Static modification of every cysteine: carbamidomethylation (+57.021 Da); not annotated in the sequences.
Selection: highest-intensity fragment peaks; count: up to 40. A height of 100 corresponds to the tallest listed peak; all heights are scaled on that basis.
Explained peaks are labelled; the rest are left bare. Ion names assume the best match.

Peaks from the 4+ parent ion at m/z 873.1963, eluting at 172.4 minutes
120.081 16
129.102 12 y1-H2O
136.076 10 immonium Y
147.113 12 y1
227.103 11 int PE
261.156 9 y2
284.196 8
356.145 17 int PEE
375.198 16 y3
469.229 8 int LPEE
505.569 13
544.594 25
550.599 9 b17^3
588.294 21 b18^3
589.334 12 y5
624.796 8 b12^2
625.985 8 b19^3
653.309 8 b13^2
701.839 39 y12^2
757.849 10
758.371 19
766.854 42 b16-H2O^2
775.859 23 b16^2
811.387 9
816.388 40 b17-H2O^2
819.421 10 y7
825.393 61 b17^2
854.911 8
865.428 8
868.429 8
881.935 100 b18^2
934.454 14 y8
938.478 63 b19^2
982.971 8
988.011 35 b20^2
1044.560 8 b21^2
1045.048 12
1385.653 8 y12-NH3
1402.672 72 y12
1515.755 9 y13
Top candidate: (pyro)-QRHYASHTGGAVGASSVLLVLPEELDTETINNK
Confidence in the match: 0.90
Mods: cyclisation to pyroglutamate on the N-terminus | Theoretical neutral mass: 3488.7536 Da | Share of listed intensity explained: 83% | Source protein: Serine beta-lactamase-like protein LACTB, mitochondrial (LACTB, P83111) | Taxon: Homo sapiens | Precursor neutral mass: 3488.756 Da | Residues the ladder does not order: Q1-V12, A14-S16, P22-L25, T27-E28, T29-I30

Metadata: The sample material stems from Homo sapiens. Sample details: method: Q Exactive, LC-MS/MS. enzyme=trypsin. Fragmentation was carried out by HCD.